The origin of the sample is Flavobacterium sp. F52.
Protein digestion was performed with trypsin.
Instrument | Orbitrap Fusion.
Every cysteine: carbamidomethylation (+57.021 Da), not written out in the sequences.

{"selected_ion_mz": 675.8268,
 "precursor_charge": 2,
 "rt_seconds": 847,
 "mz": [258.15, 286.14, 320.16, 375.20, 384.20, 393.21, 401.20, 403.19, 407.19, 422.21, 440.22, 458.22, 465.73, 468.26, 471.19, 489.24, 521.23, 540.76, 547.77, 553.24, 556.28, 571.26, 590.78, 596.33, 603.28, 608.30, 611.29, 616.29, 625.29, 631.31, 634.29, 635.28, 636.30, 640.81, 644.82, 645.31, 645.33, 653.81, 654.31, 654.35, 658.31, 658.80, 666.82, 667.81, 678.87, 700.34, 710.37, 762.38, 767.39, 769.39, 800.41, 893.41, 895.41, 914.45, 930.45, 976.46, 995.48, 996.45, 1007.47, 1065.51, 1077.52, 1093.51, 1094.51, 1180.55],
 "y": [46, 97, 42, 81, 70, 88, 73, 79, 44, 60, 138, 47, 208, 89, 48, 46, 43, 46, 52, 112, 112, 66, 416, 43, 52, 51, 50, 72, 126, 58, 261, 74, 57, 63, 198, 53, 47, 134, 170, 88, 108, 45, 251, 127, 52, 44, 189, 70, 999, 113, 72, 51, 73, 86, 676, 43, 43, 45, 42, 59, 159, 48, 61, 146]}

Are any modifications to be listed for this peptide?
No, none.

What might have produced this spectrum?
- AVSYYGGGQHGVR (prob. 0.99)

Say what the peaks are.
ion	m/z
b3	258.15
y8^2	384.20
b4-H2O	403.19
int QHGV	422.21
y9^2	465.73
y4	468.26
int SYYG	471.19
y11^2	590.78
y5	596.33
y12-H2O^2	631.31
precursor-H2O^2	666.82
y7	710.37
y8	767.39
y9	930.45
y10	1093.51
y10 isotope	1094.51
y11	1180.55

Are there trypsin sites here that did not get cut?
None.

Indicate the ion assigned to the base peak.
The m/z 767.39 peak is y8, meaning the last 8 residues (GGGQHGVR), charge 1+.